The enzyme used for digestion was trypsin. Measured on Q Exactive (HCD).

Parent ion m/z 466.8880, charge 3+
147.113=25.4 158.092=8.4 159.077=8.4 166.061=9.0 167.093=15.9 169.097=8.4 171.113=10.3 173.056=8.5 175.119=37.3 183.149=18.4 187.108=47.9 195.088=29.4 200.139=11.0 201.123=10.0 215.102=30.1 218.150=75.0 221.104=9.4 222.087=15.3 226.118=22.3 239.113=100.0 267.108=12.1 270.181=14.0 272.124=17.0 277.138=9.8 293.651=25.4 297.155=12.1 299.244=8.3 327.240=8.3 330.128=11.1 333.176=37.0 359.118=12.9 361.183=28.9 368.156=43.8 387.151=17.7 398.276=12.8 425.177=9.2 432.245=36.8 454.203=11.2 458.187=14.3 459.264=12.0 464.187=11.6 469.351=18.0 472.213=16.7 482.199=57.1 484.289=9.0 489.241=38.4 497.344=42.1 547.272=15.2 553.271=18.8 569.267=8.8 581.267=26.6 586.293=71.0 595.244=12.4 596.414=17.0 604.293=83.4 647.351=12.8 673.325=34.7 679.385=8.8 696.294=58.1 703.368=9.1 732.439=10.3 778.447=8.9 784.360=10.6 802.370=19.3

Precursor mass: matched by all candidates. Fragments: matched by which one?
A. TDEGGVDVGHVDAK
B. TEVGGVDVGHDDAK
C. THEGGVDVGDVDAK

The answer is C. Matches among the b and y ions: 5 for A, 4 for B and 14 for C.

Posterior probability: 0.99
Explained peaks:
y1 147.11
y3 2+ 167.09
internal GD 173.06
internal VD-CO 187.11
y2-H2O 200.14
y2-NH3 201.12
internal VD 215.10
y2 218.15
b2-H2O 221.10
b2 239.11
internal HE 267.11
internal GVD 272.12
internal DVD 330.13
y3 333.18
b3 368.16
internal DVGD 387.15
b4 425.18
y4 432.25
a5 454.20
b5-H2O 464.19
b5 482.20
y5 547.27
a6 553.27
b6 581.27
y6 604.29
b7 696.29
y7 703.37